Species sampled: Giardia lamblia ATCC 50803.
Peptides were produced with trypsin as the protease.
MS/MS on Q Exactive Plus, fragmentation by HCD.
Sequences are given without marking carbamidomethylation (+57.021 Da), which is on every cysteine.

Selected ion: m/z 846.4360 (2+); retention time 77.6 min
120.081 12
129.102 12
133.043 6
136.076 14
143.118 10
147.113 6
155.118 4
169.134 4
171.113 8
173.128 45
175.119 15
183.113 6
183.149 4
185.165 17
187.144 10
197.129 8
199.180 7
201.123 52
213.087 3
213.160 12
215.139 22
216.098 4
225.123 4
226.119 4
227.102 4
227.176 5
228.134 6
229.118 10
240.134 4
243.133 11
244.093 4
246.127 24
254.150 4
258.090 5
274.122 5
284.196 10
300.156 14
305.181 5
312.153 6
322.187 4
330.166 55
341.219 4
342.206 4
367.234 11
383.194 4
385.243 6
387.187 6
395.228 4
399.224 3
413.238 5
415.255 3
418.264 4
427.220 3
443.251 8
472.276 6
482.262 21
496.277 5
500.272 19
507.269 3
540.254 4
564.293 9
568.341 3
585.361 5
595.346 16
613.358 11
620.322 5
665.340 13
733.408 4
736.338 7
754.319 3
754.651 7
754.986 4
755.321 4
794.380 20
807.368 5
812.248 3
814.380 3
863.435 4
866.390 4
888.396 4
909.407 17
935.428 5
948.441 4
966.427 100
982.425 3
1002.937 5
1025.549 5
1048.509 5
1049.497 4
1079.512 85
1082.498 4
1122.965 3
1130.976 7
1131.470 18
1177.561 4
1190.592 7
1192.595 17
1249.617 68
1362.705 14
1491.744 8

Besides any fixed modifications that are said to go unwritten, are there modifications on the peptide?
None to report.

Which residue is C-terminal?
R (arginine).

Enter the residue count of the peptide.
Residue count: 16.

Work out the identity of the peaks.
175.119 is y1 +R, 322.187 is y2 +F, 507.269 is y4 +GQ, 564.293 is y5 +G, 665.340 is y6 +T, 794.380 is y7 +E, 909.407 is y8 +D, 966.427 is y9 +G, 1079.512 is y10 +I, 540.254 is y10(2+), 1192.595 is y11 +I, 1249.617 is y12 +G, 1362.705 is y13 +I, 1491.744 is y14 +E, 201.123 is b2 +TV, 330.166 is b3 +E, 443.251 is b4 +I, 500.272 is b5 +G, 613.358 is b6 +I, 183.113 is b2-H2O, 312.153 is b3-H2O, 482.262 is b5-H2O, 595.346 is b6-H2O, 173.128 is a2, 415.255 is a4, 472.276 is a5, 585.361 is a6, 143.118 is int. IG-CO, 171.113 is int. IG, 199.180 is int. II-CO, 215.139 is int. EI-CO, 216.098 is int. TGG, 225.123 is int. EI-H2O, 227.176 is int. II, 229.118 is int. VE, 243.133 is int. EI, 284.196 is int. IGI, 300.156 is int. EIG, 341.219 is int. GIIG, 399.224 is int. VEIG, 413.238 is int. EIGI, 120.081 is imm. F

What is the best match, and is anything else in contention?
TVEIGIIGDETGGQFR
Estimated confidence: 0.99

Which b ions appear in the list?
b2, b3, b4, b5 and b6.

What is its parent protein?
20S proteasome alpha subunit 2 (GL50803_0011434, A8BBZ5, Giardia intestinalis), residues 220 to 235.